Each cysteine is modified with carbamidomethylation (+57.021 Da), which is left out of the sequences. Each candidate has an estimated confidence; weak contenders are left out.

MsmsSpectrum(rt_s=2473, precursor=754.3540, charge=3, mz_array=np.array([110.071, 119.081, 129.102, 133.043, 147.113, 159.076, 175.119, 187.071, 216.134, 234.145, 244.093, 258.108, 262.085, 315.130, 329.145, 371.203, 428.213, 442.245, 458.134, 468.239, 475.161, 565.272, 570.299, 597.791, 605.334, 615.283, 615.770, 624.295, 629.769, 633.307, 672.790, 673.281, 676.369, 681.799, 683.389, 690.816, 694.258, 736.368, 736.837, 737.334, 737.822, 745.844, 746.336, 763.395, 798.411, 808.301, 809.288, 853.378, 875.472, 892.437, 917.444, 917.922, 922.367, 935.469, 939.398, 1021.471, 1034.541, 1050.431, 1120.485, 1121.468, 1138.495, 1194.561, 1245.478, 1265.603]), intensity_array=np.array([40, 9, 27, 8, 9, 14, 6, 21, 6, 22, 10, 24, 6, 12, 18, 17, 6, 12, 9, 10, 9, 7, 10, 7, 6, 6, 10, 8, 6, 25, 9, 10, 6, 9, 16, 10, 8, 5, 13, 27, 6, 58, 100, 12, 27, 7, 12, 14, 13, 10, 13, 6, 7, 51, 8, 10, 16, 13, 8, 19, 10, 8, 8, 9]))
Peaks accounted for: 147.113 is y1 +K | 763.395 is y7 | 892.437 is y8 +E | 1021.471 is y9 +E | 853.378 is y15^2 | 187.071 is b2 +DA | 258.108 is b3 +A | 329.145 is b4 +A | 428.213 is b5 +V | 129.102 is y1-H2O | 159.076 is a2
Leading candidate: DAAAVKPTENNEEESASKQDK
Match probability: 99%
Modifications: none
Chemical formula: C91H149N27O40
Error: -2.4 ppm
Bonds covered: 9 of 20
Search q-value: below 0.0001
Protein match: Eukaryotic translation initiation factor 5B (Eif5b, Q05D44)
Location: 77-97
Precursor neutral mass: 2260.040 Da
Residues the ladder does not order: D1-A2, P7-E12, S15-D20

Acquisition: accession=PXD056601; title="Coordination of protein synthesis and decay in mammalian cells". The sample was prepared from Mus musculus. For digestion, trypsin was used. Which instrument and fragmentation? Orbitrap Exploris 480 and HCD.